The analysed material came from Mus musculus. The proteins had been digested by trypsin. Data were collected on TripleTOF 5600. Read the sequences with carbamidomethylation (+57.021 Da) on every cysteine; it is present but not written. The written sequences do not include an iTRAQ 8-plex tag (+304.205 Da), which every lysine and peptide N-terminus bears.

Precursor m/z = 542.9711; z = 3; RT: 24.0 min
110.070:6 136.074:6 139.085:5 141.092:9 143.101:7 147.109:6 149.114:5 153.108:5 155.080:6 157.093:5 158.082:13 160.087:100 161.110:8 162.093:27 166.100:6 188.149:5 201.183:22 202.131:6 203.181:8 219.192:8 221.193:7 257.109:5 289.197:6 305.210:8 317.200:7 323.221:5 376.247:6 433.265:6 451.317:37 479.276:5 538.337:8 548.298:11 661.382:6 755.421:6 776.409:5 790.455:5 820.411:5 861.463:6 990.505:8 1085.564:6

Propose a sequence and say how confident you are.
QDLEAEVSK
Confidence in the match: very strong

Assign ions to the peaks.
{"intact tag": 305.210, "y1": 451.317, "b2": 548.298, "b3": 661.382, "b5": 861.463, "b6": 990.505}

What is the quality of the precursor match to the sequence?
By calculation the m/z is 542.9768, which means an error of -10.5 ppm.

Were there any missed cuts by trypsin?
No missed sites.

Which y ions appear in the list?
y1.

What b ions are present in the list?
b2, b3, b5 and b6.